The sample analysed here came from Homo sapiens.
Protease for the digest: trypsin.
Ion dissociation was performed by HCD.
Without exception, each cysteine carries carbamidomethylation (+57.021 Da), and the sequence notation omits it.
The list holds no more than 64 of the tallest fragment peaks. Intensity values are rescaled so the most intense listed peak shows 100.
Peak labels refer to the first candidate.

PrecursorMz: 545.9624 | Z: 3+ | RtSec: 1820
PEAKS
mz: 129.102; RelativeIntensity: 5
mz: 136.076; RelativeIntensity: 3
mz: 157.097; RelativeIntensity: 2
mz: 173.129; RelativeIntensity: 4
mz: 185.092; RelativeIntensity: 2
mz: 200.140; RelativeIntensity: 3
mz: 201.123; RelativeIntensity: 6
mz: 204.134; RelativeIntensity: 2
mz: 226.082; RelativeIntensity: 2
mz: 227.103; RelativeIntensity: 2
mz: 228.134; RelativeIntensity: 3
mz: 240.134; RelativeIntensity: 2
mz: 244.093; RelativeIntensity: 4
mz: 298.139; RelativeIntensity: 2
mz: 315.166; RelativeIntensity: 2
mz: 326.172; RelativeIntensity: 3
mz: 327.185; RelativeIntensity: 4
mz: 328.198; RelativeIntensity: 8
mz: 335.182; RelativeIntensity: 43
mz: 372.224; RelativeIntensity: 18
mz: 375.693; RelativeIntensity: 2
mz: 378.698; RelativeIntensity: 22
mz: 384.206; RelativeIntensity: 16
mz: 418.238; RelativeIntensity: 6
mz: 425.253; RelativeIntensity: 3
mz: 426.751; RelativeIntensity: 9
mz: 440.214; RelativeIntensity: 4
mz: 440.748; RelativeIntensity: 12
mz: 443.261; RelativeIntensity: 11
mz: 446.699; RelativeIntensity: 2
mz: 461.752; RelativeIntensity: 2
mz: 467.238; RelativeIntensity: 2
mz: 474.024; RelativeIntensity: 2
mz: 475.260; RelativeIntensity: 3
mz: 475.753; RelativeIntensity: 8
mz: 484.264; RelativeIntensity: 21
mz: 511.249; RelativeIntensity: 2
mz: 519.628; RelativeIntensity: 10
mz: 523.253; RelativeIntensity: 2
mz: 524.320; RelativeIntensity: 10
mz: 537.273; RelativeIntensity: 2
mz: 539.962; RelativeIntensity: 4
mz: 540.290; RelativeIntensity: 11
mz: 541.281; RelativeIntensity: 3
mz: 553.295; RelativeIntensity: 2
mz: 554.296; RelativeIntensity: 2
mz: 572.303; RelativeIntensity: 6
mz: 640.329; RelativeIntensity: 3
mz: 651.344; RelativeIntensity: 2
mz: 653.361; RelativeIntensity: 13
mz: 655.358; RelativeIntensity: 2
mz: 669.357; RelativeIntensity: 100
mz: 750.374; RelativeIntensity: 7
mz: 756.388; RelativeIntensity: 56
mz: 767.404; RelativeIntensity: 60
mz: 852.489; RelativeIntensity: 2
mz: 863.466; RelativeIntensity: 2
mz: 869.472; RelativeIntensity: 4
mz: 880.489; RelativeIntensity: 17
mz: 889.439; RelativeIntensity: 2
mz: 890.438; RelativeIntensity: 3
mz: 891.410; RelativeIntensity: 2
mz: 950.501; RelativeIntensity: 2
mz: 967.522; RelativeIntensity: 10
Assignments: y2 (204.134), y4 (372.224), y5 (443.261), y6 (572.303), y7 (669.357), y7++ (335.182), y8 (756.388), y8++ (378.698), y9 (869.472), b3 (328.198), b4 (425.253), b5 (524.320), b6 (653.361), b6++ (327.185), b7 (767.404), b7++ (384.206), b8 (880.489), b8++ (440.748), b9 (967.522), b9++ (484.264), y1-H2O (129.102), y6-H2O (554.296), y7-H2O (651.344), b2-NH3 (240.134), b7-NH3 (750.374), b7-NH3++ (375.693), b8-NH3 (863.466), b9-NH3 (950.501), b9-H2O++ (475.260), b9-NH3++ (475.753), a8 (852.489), precursor-H2O+++ (539.962), precursor-NH3+++ (540.290), internal SP-CO (157.097), internal IS-CO (173.129), internal SP (185.092), internal NI-CO (200.140), internal IS (201.123), internal EN-H2O (226.082), internal PE (227.103), internal NI (228.134), internal EN (244.093), internal PEA (298.139), internal NIS (315.166), internal PVE (326.172), internal PVEN (440.214), internal PEAPAG (523.253), internal PVENI (553.295), internal PVENIS (640.329)
Peptide candidates:
  KQAPVENISPEAPAGK (almost certain)
Mods: none
Chemical formula: C71H118N20O24
Calculated monoisotopic mass: 1634.8628 Da
Precursor mass error: +1.6 ppm
Intensity explained: 91%